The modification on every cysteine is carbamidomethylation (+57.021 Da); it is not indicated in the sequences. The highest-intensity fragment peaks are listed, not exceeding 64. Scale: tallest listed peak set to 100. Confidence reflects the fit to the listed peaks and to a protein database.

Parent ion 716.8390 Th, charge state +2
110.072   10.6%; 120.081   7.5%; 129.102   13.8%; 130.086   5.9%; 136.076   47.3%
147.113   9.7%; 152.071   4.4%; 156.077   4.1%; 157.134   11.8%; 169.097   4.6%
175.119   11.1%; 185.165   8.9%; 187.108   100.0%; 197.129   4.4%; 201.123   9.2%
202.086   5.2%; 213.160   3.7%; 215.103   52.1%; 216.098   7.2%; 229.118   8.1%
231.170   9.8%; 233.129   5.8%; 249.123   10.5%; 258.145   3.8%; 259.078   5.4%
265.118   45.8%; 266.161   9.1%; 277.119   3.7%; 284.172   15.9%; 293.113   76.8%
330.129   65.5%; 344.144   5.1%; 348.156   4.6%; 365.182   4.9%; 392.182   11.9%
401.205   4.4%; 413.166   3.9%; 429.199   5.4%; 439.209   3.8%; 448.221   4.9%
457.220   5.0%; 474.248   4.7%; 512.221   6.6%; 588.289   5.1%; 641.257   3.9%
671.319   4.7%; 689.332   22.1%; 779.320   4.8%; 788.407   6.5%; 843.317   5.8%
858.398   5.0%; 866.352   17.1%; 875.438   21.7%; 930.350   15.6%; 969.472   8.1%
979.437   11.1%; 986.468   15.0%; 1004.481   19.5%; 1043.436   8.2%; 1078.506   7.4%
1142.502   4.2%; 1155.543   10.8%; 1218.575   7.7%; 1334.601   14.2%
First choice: DVDVESVTNW(kyn)HK
ID confidence: 90%
Modifications: oxidation to kynurenine on W10 | Elemental formula: C61H93N17O23 | Error: +0.3 ppm | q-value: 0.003 | Order not shown by the fragments: D1-V2
Interpreted peaks:
110.072   10.6% (immonium H); 120.081   7.5% (?); 129.102   13.8% (y1-H2O); 130.086   5.9% (y1-NH3); 136.076   47.3% (?)
147.113   9.7% (y1); 152.071   4.4% (?); 156.077   4.1% (?); 157.134   11.8% (?); 169.097   4.6% (?)
175.119   11.1% (?); 185.165   8.9% (?); 187.108   100.0% (a2); 197.129   4.4% (?); 201.123   9.2% (VT internal)
202.086   5.2% (?); 213.160   3.7% (?); 215.103   52.1% (b2); 216.098   7.2% (TN internal); 229.118   8.1% (VE internal)
231.170   9.8% (?); 233.129   5.8% (?); 249.123   10.5% (?); 258.145   3.8% (?); 259.078   5.4% (?)
265.118   45.8% (?); 266.161   9.1% (y2-H2O); 277.119   3.7% (?); 284.172   15.9% (y2); 293.113   76.8% (?)
330.129   65.5% (b3); 344.144   5.1% (DVE internal); 348.156   4.6% (?); 365.182   4.9% (?); 392.182   11.9% (?)
401.205   4.4% (a4); 413.166   3.9% (?); 429.199   5.4% (b4); 439.209   3.8% (?); 448.221   4.9% (?)
457.220   5.0% (y3-NH3); 474.248   4.7% (y3); 512.221   6.6% (?); 588.289   5.1% (y4); 641.257   3.9% (?)
671.319   4.7% (?); 689.332   22.1% (y5); 779.320   4.8% (?); 788.407   6.5% (y6); 843.317   5.8% (?)
858.398   5.0% (?); 866.352   17.1% (?); 875.438   21.7% (y7); 930.350   15.6% (?); 969.472   8.1% (?)
979.437   11.1% (?); 986.468   15.0% (y8-H2O); 1004.481   19.5% (y8); 1043.436   8.2% (?); 1078.506   7.4% (?)
1142.502   4.2% (?); 1155.543   10.8% (?); 1218.575   7.7% (y10); 1334.601   14.2% (?)

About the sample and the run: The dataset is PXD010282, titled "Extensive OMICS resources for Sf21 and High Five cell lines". Species in the dataset: Spodoptera frugiperda and Trichoplusia ni. Conditions of this sample: strain: Sf21; material: cells; extract: tryptic peptides, high pH reversed-phase prefractionated; method: MaxQuant Andromeda peak list, HCD FTMS. Proteins were proteolysed with trypsin. Fragments with a clear isotope pattern were recalculated as singly charged ions.